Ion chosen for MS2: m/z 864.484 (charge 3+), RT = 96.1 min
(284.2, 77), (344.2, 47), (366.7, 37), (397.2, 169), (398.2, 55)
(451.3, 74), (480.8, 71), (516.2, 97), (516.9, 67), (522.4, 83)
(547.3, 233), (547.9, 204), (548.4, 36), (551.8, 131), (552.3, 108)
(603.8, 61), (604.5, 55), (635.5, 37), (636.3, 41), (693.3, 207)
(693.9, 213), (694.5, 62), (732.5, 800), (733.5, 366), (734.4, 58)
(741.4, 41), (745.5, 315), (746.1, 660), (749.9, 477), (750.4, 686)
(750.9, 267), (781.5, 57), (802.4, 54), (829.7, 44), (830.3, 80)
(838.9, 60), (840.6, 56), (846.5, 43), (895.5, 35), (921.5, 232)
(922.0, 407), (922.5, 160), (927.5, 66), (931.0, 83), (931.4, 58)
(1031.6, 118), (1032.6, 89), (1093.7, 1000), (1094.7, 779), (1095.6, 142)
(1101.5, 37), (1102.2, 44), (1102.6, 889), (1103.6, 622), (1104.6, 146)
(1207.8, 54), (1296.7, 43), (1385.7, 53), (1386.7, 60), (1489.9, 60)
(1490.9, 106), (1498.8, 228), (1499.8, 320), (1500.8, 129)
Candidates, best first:
#1 (+304.21)-ESDPLGGAAPWLPTYPIAK(+304.21) (99%)
Calculated mass: 2590.4292 Da; Bonds covered: 11 of 18; Protein: UDP-glucose 4-epimerase (KY5_0512, A0A291Q1C5); Neutral mass: 2590.430 Da; Stretches of unproven order: E1-D3, P4-L5, G6-A8, P10-W11, P13-T14
Identified fragments:
1093.7,y7
1102.6,b9
732.5,y4
1094.7,y7 13C
750.4,b12++
1103.6,b9 13C
745.5,y10++
547.3,y7++
1498.8,b12
693.3,b11++
551.8,b9++
1031.6,b8
516.2,b8++
1032.6,b8 13C
522.4,y2
931.0,b15++
451.3,y1
603.8,y8++
1489.9,y10
1385.7,b11
846.5,b5
636.3,b3
635.5,y3
895.5,y5

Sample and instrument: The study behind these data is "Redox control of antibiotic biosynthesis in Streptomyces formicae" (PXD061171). The analysed material came from Streptomyces formicae. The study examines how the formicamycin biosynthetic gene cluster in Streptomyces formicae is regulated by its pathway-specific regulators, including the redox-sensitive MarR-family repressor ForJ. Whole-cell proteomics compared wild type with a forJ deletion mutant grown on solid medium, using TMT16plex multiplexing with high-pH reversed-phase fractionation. The proteins were cleaved with trypsin. Spectra from Orbitrap Eclipse, fragmentation method CID. The fragment scans are low resolution (about ±0.5 m/z).